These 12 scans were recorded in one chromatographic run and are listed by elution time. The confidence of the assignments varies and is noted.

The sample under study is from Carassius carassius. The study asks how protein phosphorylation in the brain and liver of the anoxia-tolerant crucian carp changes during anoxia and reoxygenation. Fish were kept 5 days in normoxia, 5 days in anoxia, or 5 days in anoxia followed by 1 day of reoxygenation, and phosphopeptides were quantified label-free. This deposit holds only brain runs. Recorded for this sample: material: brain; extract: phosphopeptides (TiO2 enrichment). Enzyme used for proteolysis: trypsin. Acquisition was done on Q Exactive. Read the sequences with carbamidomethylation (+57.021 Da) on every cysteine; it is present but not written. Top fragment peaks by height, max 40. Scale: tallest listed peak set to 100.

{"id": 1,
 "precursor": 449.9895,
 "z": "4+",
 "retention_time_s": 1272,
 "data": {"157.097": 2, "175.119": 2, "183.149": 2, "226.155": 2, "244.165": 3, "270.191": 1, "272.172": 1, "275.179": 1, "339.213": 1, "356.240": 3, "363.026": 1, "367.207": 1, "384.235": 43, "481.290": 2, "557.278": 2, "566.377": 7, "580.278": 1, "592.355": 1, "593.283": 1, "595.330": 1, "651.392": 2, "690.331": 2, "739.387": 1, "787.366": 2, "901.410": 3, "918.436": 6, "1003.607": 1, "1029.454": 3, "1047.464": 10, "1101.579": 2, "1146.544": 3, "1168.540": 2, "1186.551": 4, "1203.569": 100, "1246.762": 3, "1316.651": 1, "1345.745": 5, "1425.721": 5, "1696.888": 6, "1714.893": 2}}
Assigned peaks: 157.097 int(GV) | 175.119 y(1) | 270.191 b(2) | 356.240 a(3) | 367.207 b(3)-NH3 | 384.235 b(3) | 481.290 b(4) | 557.278 y(4)-NH3 | 593.283 y(10)-H2O++ | 651.392 b(6) | 787.366 y(6)-NH3 | 901.410 y(7)-NH3 | 918.436 y(7) | 1146.544 y(9) | 1186.551 y(10)-NH3 | 1203.569 y(10) | 1316.651 y(11)
Candidate sequences:
#1 RLNPIGVENTEENRR [99%]

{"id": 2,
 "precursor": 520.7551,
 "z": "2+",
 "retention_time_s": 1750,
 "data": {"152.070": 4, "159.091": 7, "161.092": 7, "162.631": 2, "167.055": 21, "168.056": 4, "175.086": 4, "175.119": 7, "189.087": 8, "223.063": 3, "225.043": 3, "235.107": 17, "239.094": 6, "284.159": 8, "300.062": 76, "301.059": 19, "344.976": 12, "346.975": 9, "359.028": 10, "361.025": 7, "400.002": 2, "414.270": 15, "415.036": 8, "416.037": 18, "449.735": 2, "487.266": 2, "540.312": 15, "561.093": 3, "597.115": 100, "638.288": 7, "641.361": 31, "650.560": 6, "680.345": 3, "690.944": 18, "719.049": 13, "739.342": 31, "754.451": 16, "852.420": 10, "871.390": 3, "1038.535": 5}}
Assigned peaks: 161.092 a(2) | 189.087 b(2) | 284.159 b(3)-H2O | 414.270 y(4) | 540.312 y(6)-H3PO4 | 638.288 y(6) | 641.361 y(7)-H3PO4 | 739.342 y(7) | 754.451 y(8)-H3PO4 | 852.420 y(8)
Candidate sequences:
#1 TSITGS[Phospho]PVAK [90%]

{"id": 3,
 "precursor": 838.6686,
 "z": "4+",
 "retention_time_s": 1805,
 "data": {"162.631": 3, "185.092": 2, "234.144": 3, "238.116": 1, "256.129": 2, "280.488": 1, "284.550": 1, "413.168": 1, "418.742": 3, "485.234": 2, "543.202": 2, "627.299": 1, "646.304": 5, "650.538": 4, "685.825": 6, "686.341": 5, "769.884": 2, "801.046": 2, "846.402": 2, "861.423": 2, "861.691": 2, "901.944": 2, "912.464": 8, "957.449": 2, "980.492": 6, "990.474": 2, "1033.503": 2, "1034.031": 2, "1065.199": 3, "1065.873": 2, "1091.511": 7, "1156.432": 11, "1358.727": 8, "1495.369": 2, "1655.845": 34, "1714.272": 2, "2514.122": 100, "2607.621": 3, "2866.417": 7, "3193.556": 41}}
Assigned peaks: 234.144 y(2) | 238.116 b(3)-H2O | 256.129 b(3) | 413.168 int(PDAE) | 485.234 b(6) | 646.304 y(6) | 861.423 y(8) | 912.464 y(18)++ | 990.474 y(9) | 1034.031 y(20)++ | 1065.199 y(32)+++ | 1091.511 y(10) | 1655.845 y(16) | 3193.556 y(32)
Candidate sequences:
#1 SAPSAASANEKEAAKDPAPPVATVTESKPDAESK [90%]

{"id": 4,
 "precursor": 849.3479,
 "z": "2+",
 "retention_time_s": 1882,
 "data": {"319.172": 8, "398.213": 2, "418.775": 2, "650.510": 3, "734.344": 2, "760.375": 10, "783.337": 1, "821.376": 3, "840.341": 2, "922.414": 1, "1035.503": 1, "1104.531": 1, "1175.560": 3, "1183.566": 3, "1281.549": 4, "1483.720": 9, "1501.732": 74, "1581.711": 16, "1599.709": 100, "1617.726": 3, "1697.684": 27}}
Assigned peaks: 319.172 y(3) | 398.213 b(4)-H3PO4 | 734.344 y(8) | 821.376 y(9) | 840.341 precursor-H2O++ | 922.414 y(10) | 1035.503 y(11) | 1104.531 y(12)-H3PO4 | 1175.560 y(13)-H3PO4 | 1281.549 b(13)-H3PO4 | 1697.684 precursor
Candidate sequences:
#1 S[Phospho]RTAS[Phospho]LTSGGSVDGSR [70%]
#2 SRT[Phospho]AS[Phospho]LTSGGSVDGSR [20%]
The site of the modification is ambiguous.

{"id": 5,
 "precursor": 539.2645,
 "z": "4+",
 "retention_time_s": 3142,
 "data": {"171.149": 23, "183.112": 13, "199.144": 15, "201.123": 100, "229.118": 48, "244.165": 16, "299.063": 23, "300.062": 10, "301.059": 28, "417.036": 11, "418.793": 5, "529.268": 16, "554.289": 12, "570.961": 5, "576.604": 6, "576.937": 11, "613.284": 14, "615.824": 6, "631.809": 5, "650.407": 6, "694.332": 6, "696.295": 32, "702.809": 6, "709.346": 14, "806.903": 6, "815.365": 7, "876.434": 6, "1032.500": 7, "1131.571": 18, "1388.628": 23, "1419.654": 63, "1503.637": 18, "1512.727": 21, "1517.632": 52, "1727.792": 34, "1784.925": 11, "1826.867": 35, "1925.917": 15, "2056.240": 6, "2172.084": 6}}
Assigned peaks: 201.123 a(2) | 229.118 b(2) | 244.165 y(2) | 576.604 y(15)+++ | 576.937 y(15)+++ 13C | 696.295 y(6) | 702.809 y(12)++ | 1727.792 y(15) | 1826.867 y(16) | 1925.917 y(17)
Candidate sequences:
#1 DLVVVSHWEAGHKPSTS[Phospho]PK [70%]
#2 DLVVVSHWEAGHKPS[Phospho]TSPK [10%]
#3 DLVVVSHWEAGHKPST[Phospho]SPK [5%]
The site of the modification is ambiguous.

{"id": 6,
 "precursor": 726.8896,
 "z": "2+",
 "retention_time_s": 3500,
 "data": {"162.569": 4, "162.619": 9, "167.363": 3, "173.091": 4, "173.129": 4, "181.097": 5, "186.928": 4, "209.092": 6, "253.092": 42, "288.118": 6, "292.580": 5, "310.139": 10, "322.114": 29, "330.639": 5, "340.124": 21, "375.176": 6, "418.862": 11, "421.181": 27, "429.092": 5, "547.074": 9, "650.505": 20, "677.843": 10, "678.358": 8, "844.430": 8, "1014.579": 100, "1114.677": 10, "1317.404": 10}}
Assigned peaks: 253.092 b(2) | 322.114 b(3)-H2O | 340.124 b(3) | 421.181 b(4)-H2O | 1014.579 y(9)
Candidate sequences:
#1 DHSVPVTTELLNK [90%]

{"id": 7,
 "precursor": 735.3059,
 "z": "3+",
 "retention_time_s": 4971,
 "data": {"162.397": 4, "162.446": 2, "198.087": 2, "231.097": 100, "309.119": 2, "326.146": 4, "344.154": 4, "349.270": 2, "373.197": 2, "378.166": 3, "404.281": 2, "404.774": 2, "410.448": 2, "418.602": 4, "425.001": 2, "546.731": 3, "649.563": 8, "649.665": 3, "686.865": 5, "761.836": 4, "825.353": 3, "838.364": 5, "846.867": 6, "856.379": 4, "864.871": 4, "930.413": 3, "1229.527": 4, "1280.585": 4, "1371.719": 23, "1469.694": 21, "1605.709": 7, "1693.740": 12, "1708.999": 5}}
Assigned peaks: 198.087 b(2)-H2O | 231.097 y(2) | 326.146 b(3)-H2O | 344.154 b(3) | 378.166 y(3) | 864.871 b(16)-H3PO4++ | 1229.527 b(11)
Candidate sequences:
#1 QSQPSTAREDELS[Phospho]ETSFPD [30%]
#2 QSQPSTAREDELSETS[Phospho]FPD [15%]
#3 QSQPSTAREDELSET[Phospho]SFPD [10%]
#4 none of these [45%]
The site of the modification is ambiguous.

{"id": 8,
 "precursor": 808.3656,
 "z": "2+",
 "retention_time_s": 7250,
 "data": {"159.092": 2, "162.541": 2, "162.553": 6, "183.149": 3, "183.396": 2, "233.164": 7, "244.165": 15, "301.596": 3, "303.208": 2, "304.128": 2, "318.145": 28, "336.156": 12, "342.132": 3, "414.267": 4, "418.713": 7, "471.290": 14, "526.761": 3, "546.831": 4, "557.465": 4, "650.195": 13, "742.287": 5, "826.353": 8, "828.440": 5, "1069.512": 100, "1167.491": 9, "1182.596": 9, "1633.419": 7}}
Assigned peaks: 244.165 y(2) | 318.145 b(3)-H2O | 336.156 b(3) | 414.267 y(4) | 471.290 y(5) | 828.440 y(8) | 1069.512 y(11)-H3PO4 | 1167.491 y(11) | 1182.596 y(12)-H3PO4
Candidate sequences:
#1 TSFIGS[Phospho]DDELGGLPK [90%]

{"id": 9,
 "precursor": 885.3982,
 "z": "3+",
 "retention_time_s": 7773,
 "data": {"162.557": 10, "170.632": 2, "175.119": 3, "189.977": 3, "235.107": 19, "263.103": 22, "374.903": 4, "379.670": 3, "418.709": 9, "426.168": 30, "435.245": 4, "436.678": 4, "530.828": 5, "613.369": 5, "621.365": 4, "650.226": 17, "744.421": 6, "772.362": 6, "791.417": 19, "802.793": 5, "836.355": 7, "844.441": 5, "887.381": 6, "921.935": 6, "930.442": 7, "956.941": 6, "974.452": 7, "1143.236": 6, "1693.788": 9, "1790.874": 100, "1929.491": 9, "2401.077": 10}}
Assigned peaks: 235.107 a(2) | 263.103 b(2) | 426.168 b(3) | 791.417 y(7) | 930.442 y(17)-H3PO4++ | 1790.874 y(16)
Candidate sequences:
#1 DFYLASS[Phospho]PPDSFLDDLPAHHTTK [70%]
#2 DFYLASSPPDS[Phospho]FLDDLPAHHTTK [15%]
#3 none of these [15%]
The site of the modification is ambiguous.

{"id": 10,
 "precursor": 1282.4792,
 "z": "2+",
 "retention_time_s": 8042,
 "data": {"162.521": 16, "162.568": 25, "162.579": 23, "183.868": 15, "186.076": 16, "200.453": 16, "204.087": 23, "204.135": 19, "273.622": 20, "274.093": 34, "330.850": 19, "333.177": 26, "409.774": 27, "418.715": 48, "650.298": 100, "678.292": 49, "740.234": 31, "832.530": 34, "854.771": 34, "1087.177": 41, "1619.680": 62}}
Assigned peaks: 204.135 y(2) | 333.177 y(3) | 678.292 y(6) | 1619.680 y(14)-H3PO4
Candidate sequences:
#1 TEDGEWEWS[Phospho]DDELDVESEEGK [50%]
#2 TEDGEWEWSDDELDVES[Phospho]EEGK [10%]
#3 none of these [40%]
The site of the modification is ambiguous.

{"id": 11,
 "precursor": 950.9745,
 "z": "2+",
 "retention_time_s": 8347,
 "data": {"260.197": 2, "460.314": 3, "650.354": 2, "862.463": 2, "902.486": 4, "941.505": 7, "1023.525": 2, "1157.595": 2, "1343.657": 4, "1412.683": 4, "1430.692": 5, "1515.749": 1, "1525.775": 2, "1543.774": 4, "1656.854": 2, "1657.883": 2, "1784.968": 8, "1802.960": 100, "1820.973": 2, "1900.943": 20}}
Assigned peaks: 260.197 y(2) | 460.314 y(4) | 862.463 y(8)-H3PO4 | 941.505 b(9) | 1157.595 b(11)-H3PO4 | 1343.657 b(13)-H3PO4 | 1430.692 b(14)-H3PO4 | 1543.774 b(15)-H3PO4 | 1656.854 b(16)-H3PO4 | 1900.943 precursor
Candidate sequences:
#1 LSLGGERLDFS[Phospho]ADSLLK [90%]

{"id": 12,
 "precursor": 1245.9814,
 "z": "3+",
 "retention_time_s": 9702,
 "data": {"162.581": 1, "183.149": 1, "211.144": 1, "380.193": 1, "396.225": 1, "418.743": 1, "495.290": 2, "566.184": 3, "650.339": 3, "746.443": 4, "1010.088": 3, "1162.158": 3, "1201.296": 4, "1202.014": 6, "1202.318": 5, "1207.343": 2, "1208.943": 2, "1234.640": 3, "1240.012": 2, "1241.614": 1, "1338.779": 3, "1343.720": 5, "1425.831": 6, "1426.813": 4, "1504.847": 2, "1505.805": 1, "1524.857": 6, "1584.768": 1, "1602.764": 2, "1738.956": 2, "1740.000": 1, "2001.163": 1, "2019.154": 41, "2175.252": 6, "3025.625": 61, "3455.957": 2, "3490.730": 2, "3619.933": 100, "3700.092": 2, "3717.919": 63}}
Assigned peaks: 396.225 int(PLAN) | 495.290 int(PLANV) | 566.184 b(5)-NH3 | 746.443 y(6) | 1010.088 y(18)++ | 1338.779 y(11) | 1343.720 y(24)++ | 1425.831 y(12) | 1524.857 y(13) | 2001.163 y(18)-H2O | 2019.154 y(18) | 2175.252 y(20) | 3025.625 y(27)
Candidate sequences:
#1 QS[Phospho]SLSKPLESNYFGVPLANVVSPERPIPLFIEK [40%]
#2 QSS[Phospho]LSKPLESNYFGVPLANVVSPERPIPLFIEK [35%]
#3 QSSLS[Phospho]KPLESNYFGVPLANVVSPERPIPLFIEK [15%]
The site of the modification is ambiguous.